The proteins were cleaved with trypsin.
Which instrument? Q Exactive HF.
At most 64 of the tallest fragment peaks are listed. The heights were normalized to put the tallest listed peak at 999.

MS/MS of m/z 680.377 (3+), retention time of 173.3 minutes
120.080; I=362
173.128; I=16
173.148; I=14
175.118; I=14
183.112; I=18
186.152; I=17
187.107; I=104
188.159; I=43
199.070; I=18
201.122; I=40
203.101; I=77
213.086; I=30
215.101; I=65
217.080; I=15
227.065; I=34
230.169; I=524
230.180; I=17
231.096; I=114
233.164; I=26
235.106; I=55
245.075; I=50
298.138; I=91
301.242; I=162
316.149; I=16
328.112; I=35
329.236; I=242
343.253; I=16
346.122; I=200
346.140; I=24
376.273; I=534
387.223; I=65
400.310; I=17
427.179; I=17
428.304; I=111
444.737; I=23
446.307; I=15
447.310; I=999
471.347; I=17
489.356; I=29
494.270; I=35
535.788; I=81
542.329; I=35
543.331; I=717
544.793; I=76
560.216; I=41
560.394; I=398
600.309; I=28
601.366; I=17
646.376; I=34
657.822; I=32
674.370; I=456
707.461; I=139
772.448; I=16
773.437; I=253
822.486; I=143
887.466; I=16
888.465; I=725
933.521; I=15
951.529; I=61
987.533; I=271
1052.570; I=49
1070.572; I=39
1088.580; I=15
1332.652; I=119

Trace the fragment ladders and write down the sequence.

The precursor m/z of 680.377 at charge 3+ translates to a neutral mass of 2038.109 Da.

Reading the y ions from the C-terminus, with water plus a proton (19.018) as the start:
y1 376.273: +357.255 = K(+229.16)
y2 447.310: +71.037 = A
y3 560.394: +113.084 = L/I
y4 707.461: +147.067 = F
y5 822.486: +115.025 = D
y6 951.529: +129.043 = E
y7 1052.570: +101.041 = T
How far from the last y ion to MH+? 986.55 = unidentified residues

b series (read from the N-terminus; start 1.007, a proton):
b1 329.236: +328.229 = V with the terminal +229.16
b2 428.304: +99.068 = V
b3 543.331: +115.027 = D
b4 674.370: +131.039 = M
b5 773.437: +99.067 = V
b6 888.465: +115.028 = D
b7 987.533: +99.068 = V
b8 1088.580: +101.047 = T
b10 1332.652: +244.072 = a gap that could be D + E, or M(+15.99) + P

For the matched peptide, (+229.16)-VVDMVDVTEDFLAK(+229.16), the calculated mass is 2038.106 Da. The masses do not tell L from I, so that choice is not read from the ladders.

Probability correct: 90%
Fragment annotation:
y(1) 376.273
y(2) 447.310
y(3) 560.394
y(4) 707.461
y(5) 822.486
y(6) 951.529
y(7) 1052.570
b(1) 329.236
b(2) 428.304
b(3) 543.331
b(4) 674.370
b(5) 773.437
b(6) 888.465
b(7) 987.533
b(8) 1088.580
b(10) 1332.652
y(6)-H2O 933.521
b(8)-H2O 1070.572
a(1) 301.242
a(2) 400.310
a(4) 646.376
internal VT-CO 173.128
internal VT-H2O 183.112
internal VD-CO 187.107
internal VT 201.122
internal TE-CO 203.101
internal TE-H2O 213.086
internal VD 215.101
internal ED-CO 217.080
internal ED-H2O 227.065
internal TE 231.096
internal ED 245.075
internal DVT-H2O 298.138
internal DVT 316.149
internal TED-H2O 328.112
internal TED 346.122
internal VDM 346.140
imm F 120.080
tag ion 230.169